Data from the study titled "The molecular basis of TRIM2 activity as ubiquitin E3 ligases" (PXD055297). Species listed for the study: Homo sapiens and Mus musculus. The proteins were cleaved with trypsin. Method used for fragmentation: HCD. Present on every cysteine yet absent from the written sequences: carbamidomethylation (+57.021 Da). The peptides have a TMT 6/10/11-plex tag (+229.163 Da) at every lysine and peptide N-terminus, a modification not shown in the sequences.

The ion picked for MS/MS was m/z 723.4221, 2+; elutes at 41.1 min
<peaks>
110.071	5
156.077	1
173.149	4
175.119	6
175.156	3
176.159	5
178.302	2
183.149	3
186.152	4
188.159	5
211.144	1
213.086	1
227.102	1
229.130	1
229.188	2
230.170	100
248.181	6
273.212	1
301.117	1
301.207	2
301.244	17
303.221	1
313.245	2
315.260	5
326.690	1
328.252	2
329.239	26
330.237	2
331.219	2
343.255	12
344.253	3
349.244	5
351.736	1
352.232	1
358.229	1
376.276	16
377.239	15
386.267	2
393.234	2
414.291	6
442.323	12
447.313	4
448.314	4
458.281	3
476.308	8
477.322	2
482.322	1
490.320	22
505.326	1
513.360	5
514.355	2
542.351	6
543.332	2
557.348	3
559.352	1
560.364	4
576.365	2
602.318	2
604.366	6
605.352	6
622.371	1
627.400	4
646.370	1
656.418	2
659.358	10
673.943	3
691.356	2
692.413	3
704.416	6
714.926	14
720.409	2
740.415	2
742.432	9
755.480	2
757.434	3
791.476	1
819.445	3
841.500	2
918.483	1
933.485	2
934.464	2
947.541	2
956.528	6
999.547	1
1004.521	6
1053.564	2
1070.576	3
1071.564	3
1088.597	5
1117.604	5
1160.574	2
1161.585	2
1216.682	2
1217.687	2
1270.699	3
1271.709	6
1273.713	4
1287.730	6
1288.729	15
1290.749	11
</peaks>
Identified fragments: 376.276: y(1) +K; 490.320: y(2) +N; 605.352: y(3) +D; 704.416: y(4) +V; 819.445: y(5) +D; 933.485: y(6) +N; 1004.521: y(7) +A; 1117.604: y(8) +I; 329.239: b(1) +V; 442.323: b(2) +I; 513.360: b(3) +A; 627.400: b(4) +N; 742.432: b(5) +D; 841.500: b(6) +V; 956.528: b(7) +D; 1070.576: b(8) +N; 301.244: a(1); 301.117: int(AND); 230.170: cleaved tag
Candidates, best first: {"VIANDVDNK": "99%"}
PTMs: only the fixed ones; Formula: C57[13C]8H110N14[15N]2O20; Matched intensity: 47%; Bonds covered: 8 of 8; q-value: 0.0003; Measured neutral mass: 1444.830 Da; Order not fixed by the main ion series: none